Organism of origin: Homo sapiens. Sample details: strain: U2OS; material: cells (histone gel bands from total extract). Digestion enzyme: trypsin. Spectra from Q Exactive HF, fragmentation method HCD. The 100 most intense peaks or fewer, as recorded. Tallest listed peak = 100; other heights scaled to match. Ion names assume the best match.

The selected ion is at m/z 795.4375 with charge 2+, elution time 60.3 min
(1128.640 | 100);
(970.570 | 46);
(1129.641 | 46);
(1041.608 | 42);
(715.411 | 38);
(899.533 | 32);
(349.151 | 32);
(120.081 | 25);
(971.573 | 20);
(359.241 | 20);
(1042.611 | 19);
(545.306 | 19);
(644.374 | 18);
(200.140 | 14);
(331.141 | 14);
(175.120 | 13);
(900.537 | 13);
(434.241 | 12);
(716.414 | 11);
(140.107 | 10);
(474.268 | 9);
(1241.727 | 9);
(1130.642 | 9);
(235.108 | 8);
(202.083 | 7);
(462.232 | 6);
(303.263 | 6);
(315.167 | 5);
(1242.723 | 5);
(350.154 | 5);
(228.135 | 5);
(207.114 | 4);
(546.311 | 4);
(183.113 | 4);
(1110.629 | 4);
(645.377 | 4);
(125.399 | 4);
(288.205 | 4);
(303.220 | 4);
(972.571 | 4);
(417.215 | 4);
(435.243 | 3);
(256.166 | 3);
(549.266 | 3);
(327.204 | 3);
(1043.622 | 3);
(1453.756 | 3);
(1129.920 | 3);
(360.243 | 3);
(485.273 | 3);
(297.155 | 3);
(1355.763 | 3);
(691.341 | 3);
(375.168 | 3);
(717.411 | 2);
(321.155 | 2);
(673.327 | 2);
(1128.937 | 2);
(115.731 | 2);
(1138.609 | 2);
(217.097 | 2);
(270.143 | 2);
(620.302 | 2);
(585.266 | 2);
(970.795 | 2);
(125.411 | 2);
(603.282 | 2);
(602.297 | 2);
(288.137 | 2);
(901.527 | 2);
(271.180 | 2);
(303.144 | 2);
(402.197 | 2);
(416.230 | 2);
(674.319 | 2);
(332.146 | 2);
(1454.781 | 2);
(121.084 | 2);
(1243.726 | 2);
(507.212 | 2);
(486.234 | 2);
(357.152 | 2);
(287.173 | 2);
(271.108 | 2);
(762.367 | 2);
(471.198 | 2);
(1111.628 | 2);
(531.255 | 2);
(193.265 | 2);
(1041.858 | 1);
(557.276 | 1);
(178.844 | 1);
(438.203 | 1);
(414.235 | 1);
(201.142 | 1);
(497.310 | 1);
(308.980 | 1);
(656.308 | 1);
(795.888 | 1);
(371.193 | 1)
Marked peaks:
imm F	120.081
imm F iso1	121.084
y1	175.120
int NI-28	200.140
int NI-28 iso1	201.142
int SN	202.083
a2	207.114
b2-18	217.097
int NI	228.135
b2	235.108
int AK(prop)	256.166
y2-17	271.180
y2	288.205
int SNI-18	297.155
int SNI	315.167
a3	321.155
int AAK(prop)	327.204
b3-18	331.141
b3-18 iso1	332.146
b3	349.151
b3 iso1	350.154
y3	359.241
y3 iso1	360.243
int ADAI	371.193
int SNIS	402.197
int SAAK(prop)	414.235
a4	434.241
a4 iso1	435.243
b4	462.232
y4	474.268
b5-18	531.255
y5	545.306
y5 iso1	546.311
b5	549.266
b6-18	602.297
b6-17	603.282
b6	620.302
y6	644.374
y6 iso1	645.377
b7-18	673.327
b7-17	674.319
b7	691.341
y7	715.411
y7 iso1	716.414
y7 iso2	717.411
y8	899.533
y8 iso1	900.537
y9	970.570
y9 iso1	971.573
y9 iso2	972.571
y10	1041.608
y10 iso1	1042.611
y10 iso2	1043.622
y11-18	1110.629
y11-18 iso1	1111.628
y11	1128.640
y11 iso1	1129.641
y11 iso2	1130.642
y12	1241.727
y12 iso1	1242.723
y12 iso2	1243.726
y13	1355.763
First choice: FSNISAAK(prop)AVADAIR, 0.90
Share of listed intensity explained: 88%
Bond coverage: 13 of 14
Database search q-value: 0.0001
Precursor neutral mass: 1588.860 Da
Stretches of unproven order: F1-S2